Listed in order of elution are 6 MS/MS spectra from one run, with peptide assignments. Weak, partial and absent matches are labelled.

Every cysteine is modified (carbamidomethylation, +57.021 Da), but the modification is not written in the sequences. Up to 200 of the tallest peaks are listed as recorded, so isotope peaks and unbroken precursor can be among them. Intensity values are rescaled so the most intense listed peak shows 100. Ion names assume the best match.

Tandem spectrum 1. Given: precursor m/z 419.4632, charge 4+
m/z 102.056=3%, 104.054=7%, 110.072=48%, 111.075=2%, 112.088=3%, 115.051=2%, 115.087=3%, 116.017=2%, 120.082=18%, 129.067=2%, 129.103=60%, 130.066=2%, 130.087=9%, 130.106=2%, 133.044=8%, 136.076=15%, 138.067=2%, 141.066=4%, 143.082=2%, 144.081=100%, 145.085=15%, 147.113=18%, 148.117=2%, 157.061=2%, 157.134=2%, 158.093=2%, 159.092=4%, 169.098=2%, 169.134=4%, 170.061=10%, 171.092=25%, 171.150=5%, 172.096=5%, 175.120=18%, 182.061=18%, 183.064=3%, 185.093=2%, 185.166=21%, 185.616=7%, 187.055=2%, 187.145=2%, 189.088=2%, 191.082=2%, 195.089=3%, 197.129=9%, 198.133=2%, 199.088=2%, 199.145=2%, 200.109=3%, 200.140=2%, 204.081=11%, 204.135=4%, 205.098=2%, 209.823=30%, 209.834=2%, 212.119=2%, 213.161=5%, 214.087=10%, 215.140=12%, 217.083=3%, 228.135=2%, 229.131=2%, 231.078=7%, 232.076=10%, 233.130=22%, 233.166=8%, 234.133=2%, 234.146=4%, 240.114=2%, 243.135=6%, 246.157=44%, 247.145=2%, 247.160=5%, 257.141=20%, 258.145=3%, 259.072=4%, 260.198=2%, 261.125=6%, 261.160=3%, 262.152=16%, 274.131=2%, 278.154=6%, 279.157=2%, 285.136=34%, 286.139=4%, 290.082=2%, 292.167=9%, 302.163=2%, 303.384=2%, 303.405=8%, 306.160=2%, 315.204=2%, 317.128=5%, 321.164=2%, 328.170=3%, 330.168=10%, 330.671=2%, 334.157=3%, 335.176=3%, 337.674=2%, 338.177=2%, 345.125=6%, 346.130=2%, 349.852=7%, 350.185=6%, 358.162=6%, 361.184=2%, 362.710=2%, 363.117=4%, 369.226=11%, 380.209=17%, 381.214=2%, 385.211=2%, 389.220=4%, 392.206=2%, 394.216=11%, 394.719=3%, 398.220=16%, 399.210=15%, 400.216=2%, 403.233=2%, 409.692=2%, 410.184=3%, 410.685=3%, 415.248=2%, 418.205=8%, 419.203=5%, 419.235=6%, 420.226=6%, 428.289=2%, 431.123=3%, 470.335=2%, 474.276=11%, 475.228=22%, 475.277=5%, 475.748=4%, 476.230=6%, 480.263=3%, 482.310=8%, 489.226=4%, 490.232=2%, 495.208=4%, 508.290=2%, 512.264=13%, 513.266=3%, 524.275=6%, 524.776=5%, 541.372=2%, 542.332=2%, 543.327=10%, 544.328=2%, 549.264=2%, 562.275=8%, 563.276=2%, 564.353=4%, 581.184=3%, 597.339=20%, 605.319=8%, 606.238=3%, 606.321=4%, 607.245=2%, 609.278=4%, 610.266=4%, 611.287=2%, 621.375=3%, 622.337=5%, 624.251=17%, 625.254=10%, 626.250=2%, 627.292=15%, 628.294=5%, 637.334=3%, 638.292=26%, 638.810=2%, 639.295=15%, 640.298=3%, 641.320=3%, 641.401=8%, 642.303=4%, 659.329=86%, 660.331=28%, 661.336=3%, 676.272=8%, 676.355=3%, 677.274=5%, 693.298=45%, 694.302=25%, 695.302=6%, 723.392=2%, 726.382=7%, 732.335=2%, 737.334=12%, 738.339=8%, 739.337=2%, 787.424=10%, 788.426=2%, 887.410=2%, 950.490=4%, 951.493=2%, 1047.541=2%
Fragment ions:
- y1 +R, 175.120
- y2 +S, 262.152
- y3 +H, 399.210
- y3++, 200.109
- y4 +Y, 562.275
- y5 +P, 659.329
- y5++, 330.168
- y6 +K, 787.424
- y6++, 394.216
- y7 +Y, 950.490
- y7++, 475.748
- y8 +P, 1047.541
- y8++, 524.275
- y8+++, 349.852
- y10++ +ND, 638.810
- b2 +HF, 285.136
- b3 +I, 398.220
- b4 +N, 512.264
- b5 +D, 627.292
- b7 +PY, 887.410
- y1-NH3, 158.093
- y5-H2O, 641.320
- y5-NH3, 642.303
- y5-H2O++, 321.164
- y6-H2O++, 385.211
- b3-H2O, 380.209
- b5-H2O, 609.278
- b5-NH3, 610.266
- a2, 257.141
- internal-PYK, 389.220
- internal-FIND, 490.232
- imm. H, 110.072
- imm. R-NH3, 112.088
- imm. F, 120.082
- imm. Y, 136.076
- imm. H isotope, 111.075
- a2 isotope, 258.145
- b2 isotope, 286.139
- y5++ isotope, 330.671
- y8+++ isotope, 350.185
- b3-H2O isotope, 381.214
- y6++ isotope, 394.719
- y3 isotope, 400.216
- b4 isotope, 513.266
- y8++ isotope, 524.776
- y4 isotope, 563.276
- b5 isotope, 628.294
- y5 isotope, 660.331
- y5 2nd isotope, 661.336
- y6 isotope, 788.426
- y7 isotope, 951.493
Best hit: HFINDPYKPYHSR selected as M+1 [confident, 99%]
Theoretical neutral mass: 1672.8110 Da
Bonds covered: 11 of 12
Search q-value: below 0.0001

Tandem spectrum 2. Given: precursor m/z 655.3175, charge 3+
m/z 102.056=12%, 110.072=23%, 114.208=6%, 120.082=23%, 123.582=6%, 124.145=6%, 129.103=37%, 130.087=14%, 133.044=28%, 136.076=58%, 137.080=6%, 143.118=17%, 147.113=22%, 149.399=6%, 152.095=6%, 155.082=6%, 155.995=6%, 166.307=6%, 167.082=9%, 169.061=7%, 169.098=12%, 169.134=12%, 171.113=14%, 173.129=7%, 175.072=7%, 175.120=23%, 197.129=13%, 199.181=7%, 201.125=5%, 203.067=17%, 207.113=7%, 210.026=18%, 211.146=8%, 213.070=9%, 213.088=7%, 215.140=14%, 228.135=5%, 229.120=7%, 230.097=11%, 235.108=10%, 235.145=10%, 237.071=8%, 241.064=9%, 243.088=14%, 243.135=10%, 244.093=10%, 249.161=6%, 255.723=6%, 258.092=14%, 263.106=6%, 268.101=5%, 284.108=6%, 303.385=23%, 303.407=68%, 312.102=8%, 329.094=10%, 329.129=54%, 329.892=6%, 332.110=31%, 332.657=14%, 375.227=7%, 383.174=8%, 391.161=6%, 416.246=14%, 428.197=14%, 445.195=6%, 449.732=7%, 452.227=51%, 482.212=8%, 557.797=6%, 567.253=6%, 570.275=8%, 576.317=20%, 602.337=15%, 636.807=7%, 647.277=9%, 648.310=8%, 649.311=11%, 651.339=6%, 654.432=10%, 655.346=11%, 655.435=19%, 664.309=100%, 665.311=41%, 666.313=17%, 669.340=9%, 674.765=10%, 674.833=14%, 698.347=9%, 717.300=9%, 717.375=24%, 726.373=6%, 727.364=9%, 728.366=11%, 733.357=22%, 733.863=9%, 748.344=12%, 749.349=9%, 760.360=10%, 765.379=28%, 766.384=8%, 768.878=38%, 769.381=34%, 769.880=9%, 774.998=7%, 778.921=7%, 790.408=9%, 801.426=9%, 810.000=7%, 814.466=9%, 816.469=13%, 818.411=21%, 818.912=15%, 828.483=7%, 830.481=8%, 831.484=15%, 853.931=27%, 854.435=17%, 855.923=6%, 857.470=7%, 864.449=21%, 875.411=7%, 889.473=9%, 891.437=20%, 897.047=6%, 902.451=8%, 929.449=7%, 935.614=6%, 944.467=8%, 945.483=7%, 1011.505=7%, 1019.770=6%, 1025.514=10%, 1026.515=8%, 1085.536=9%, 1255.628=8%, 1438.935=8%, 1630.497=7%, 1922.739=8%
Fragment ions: -
Best hit: unknown

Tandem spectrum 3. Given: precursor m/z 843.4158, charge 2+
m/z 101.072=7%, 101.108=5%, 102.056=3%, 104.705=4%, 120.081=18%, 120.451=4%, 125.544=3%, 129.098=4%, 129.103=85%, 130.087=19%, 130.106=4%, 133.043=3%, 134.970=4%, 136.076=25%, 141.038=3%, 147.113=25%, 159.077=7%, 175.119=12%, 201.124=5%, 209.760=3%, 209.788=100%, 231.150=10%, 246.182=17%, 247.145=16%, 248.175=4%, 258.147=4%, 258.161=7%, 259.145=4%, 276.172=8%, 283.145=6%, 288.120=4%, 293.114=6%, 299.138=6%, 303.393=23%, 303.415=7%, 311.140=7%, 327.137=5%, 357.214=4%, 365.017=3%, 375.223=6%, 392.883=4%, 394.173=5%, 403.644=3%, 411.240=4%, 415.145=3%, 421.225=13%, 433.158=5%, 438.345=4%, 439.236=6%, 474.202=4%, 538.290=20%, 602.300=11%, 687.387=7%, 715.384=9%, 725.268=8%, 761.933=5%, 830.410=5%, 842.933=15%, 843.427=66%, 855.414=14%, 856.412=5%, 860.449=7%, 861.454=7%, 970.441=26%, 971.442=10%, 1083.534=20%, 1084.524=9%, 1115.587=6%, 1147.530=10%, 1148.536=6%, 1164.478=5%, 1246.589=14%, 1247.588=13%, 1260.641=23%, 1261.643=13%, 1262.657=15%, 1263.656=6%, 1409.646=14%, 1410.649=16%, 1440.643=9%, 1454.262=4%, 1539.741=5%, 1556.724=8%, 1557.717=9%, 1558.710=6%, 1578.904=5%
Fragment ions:
- y1 +K, 147.113
- y2 +V, 246.182
- y3 +E, 375.223
- y4 +Y, 538.290
- y7 +TTD, 855.414
- y8 +D, 970.441
- y9 +I, 1083.534
- y10 +Y, 1246.589
- y11 +Y, 1409.646
- y12 +F, 1556.724
- b2 +KF, 276.172
- b3 +Y, 439.236
- b4 +Y, 602.300
- b5 +I, 715.384
- b6 +D, 830.410
- b9 +TTD, 1147.530
- y1-H2O, 129.103
- y1-NH3, 130.087
- y3-H2O, 357.214
- b2-H2O, 258.161
- b2-NH3, 259.145
- b3-H2O, 421.225
- a1, 101.108
- a2, 248.175
- a3, 411.240
- a5, 687.387
- internal-DTTD, 433.158
- internal-FYY, 474.202
- imm. E, 102.056
- imm. F, 120.081
- imm. Y, 136.076
- y1-H2O isotope, 130.106
- y7 isotope, 856.412
- y8 isotope, 971.442
- b9 isotope, 1148.536
- y10 isotope, 1247.588
- y11 isotope, 1410.649
- y12 isotope, 1557.717
- y12 2nd isotope, 1558.710
Best hit: KFYYIDTTDYEVK selected as M+1 [confident, 99%]
Theoretical neutral mass: 1683.8032 Da
Bonds covered: 10 of 12
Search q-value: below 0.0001

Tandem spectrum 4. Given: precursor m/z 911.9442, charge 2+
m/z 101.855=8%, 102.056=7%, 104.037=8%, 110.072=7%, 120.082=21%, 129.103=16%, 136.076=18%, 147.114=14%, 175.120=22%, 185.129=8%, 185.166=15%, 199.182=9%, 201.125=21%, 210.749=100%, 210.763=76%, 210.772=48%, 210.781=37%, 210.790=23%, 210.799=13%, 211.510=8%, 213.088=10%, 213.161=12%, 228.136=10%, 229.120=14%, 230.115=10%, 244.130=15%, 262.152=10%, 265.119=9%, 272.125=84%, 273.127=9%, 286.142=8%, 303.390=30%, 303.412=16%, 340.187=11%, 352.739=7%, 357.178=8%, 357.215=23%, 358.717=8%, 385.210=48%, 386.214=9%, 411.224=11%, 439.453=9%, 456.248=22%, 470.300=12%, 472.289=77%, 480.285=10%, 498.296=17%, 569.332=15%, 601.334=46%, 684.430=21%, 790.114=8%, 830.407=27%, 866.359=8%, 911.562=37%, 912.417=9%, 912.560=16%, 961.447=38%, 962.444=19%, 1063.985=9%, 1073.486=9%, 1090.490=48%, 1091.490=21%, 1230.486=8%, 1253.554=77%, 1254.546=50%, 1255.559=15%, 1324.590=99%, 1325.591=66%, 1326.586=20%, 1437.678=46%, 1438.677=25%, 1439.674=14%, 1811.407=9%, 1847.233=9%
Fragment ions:
- y1 +R, 175.120
- y2 +S, 262.152
- y4 +PL, 472.289
- y5 +E, 601.334
- y7 +ND, 830.407
- y8 +M, 961.447
- y9 +E, 1090.490
- y10 +Y, 1253.554
- y11 +A, 1324.590
- y12 +L, 1437.678
- b3 +GDV, 272.125
- b4 +I, 385.210
- b5 +L, 498.296
- b6 +A, 569.332
- b5-H2O, 480.285
- a3, 244.130
- a4, 357.215
- a5, 470.300
- internal-LA, 185.129
- internal-VI-CO, 185.166
- internal-LS, 201.125
- internal-VI, 213.161
- internal-EPL, 340.187
- imm. E, 102.056
- imm. Y, 136.076
- b3 isotope, 273.127
- b4 isotope, 386.214
- y8 isotope, 962.444
- y9 isotope, 1091.490
- y11 isotope, 1325.591
- y11 2nd isotope, 1326.586
- y12 isotope, 1438.677
- y12 2nd isotope, 1439.674
Best hit: GDVILAYEMNDEPLSR selected as M+1 [confident, 99%]
Theoretical neutral mass: 1820.8615 Da
Bonds covered: 11 of 15
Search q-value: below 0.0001

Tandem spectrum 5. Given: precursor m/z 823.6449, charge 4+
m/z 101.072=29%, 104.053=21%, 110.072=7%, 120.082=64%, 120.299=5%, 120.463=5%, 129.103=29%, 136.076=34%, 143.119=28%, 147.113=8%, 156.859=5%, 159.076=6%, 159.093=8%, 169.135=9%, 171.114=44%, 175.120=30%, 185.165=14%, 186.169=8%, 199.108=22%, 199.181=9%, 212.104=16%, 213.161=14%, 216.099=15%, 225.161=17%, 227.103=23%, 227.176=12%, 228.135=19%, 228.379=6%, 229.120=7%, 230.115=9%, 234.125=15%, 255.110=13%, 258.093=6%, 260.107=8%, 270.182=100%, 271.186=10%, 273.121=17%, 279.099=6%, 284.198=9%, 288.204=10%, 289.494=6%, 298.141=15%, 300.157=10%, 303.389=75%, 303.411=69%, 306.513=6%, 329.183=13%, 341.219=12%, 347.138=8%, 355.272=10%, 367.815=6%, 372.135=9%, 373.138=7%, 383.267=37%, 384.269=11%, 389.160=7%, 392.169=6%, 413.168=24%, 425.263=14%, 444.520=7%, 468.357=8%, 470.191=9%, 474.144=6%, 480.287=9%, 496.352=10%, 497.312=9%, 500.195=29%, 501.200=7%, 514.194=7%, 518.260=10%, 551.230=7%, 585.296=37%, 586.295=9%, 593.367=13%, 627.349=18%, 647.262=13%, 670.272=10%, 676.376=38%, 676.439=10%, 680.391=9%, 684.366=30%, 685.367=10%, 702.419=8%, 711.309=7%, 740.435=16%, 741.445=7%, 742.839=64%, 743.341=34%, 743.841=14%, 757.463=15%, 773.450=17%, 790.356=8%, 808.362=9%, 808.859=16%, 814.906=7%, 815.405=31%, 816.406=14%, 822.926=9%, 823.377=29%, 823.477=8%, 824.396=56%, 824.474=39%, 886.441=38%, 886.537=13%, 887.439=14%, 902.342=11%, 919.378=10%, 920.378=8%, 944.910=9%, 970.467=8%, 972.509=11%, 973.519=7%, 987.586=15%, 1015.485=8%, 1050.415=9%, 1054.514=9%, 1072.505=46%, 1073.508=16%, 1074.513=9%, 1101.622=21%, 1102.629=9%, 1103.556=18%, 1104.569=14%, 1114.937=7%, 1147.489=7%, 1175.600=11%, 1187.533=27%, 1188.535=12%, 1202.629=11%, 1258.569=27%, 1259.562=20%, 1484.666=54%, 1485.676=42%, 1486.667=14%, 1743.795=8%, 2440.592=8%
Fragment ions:
- y1 +R, 175.120
- y2 +L, 288.204
- y3 +H, 425.263
- y4 +C, 585.296
- y5 +V, 684.366
- y6 +M, 815.405
- y7 +A, 886.441
- y8 +E, 1015.485
- y9 +G, 1072.505
- y10 +D, 1187.533
- y11 +A, 1258.569
- y13 +PE, 1484.666
- y13++, 742.839
- y14++ +M, 808.362
- b2 +GL, 171.114
- b3 +V, 270.182
- b4 +I, 383.267
- b5 +L, 496.352
- b7 +NF, 757.463
- b6-NH3, 593.367
- b7-NH3, 740.435
- a2, 143.119
- a4, 355.272
- a5, 468.357
- internal-LV-CO, 185.165
- internal-PE-CO, 199.108
- internal-IL-CO, 199.181
- internal-LV, 213.161
- internal-SQ, 216.099
- internal-PE, 227.103
- internal-IL, 227.176
- internal-LN, 228.135
- internal-GSQ-H2O, 255.110
- internal-PC, 258.093
- internal-QM, 260.107
- internal-GSQ, 273.121
- internal-PEA, 298.141
- internal-ILN, 341.219
- internal-SQM, 347.138
- internal-PCN, 372.135
- internal-EADG, 373.138
- internal-PEAD, 413.168
- internal-PEADG, 470.191
- internal-PCNQ, 500.195
- internal-PCNQF, 647.262
- imm. Q, 101.072
- imm. M, 104.053
- imm. H, 110.072
- imm. F, 120.082
- b3 isotope, 271.186
- b4 isotope, 384.269
- internal-PCNQ isotope, 501.200
- y4 isotope, 586.295
- y5 isotope, 685.367
- b7-NH3 isotope, 741.445
- y13++ isotope, 743.341
- y13++ 2nd isotope, 743.841
- y14++ isotope, 808.859
- y6 isotope, 816.406
- y7 isotope, 887.439
- y9 isotope, 1073.508
- y9 2nd isotope, 1074.513
- y10 isotope, 1188.535
- y13 isotope, 1485.676
- y13 2nd isotope, 1486.667
Best hit: GLVILNFPCNQFGSQMPEADGEAMVCHLR selected as M+1 [fairly confident, 85%] / GLVILNFPCNQFGSQ(deam)MPEADGEAMVCHLR [doubtful, 10%]
A deamidated peptide is hard to tell from a heavier isotope of the unmodified one.
Theoretical neutral mass: 3289.5141 Da
Bonds covered: 18 of 28
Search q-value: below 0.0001

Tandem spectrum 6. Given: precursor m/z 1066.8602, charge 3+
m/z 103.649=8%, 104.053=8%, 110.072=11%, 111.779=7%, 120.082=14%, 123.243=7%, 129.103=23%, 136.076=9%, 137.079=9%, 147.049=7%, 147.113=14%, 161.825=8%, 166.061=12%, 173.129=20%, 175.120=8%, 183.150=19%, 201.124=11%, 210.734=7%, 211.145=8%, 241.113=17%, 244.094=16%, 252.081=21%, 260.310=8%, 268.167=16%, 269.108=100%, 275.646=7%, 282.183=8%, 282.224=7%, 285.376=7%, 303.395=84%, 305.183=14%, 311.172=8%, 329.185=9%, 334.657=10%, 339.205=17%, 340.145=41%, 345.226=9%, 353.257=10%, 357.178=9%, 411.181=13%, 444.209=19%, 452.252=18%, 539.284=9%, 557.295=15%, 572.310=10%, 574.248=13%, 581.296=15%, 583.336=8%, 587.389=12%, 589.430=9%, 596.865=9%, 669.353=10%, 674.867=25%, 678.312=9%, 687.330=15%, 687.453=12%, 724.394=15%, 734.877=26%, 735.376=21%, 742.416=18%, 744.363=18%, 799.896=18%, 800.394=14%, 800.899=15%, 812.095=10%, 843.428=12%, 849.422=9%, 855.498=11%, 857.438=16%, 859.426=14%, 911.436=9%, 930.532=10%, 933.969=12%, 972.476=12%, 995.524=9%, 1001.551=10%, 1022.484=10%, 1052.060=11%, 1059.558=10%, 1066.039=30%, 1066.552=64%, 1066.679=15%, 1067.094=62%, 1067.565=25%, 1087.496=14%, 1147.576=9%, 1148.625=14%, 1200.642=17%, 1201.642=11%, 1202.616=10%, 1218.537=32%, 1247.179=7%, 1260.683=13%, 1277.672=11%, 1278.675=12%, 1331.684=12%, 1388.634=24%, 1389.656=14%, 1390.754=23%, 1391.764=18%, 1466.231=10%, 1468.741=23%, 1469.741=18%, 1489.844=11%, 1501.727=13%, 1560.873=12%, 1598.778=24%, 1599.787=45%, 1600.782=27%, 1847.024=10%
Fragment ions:
- y1 +K, 147.113
- y3 +AS, 305.183
- y4 +F, 452.252
- y5 +E, 581.296
- y6 +Y, 744.363
- y7 +I, 857.438
- y8 +D, 972.476
- y9 +D, 1087.496
- y10 +M, 1218.537
- y12 +GL, 1388.634
- y13 +L, 1501.727
- y14 +P, 1598.778
- y14++, 799.896
- b2 +MH, 269.108
- b3 +A, 340.145
- b4 +A, 411.181
- b5 +Y, 574.248
- b6 +I, 687.330
- b7 +R, 843.428
- b14, 1468.741
- b14++, 734.877
- b15 +M, 1599.787
- b18++ +PLG, 933.969
- y1-H2O, 129.103
- a2, 241.113
- internal-SL-CO, 173.129
- internal-PL-CO, 183.150
- internal-SL, 201.124
- internal-PL, 211.145
- internal-PLG, 268.167
- internal-PGGV, 311.172
- imm. M, 104.053
- imm. H, 110.072
- imm. F, 120.082
- imm. Y, 136.076
- b14++ isotope, 735.376
- y14++ isotope, 800.394
- y14++ 2nd isotope, 800.899
- b14 isotope, 1469.741
- b15 isotope, 1600.782
Best hit: MHAAYIRPGGVSLDMPLGLMDDIYEFASK selected as M+1 [confident, 99%]
Theoretical neutral mass: 3196.5395 Da
Bonds covered: 20 of 28
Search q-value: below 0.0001

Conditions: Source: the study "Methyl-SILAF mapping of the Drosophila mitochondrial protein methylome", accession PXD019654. Sample from Drosophila melanogaster. Proteolysis: trypsin. Acquired with HCD fragmentation.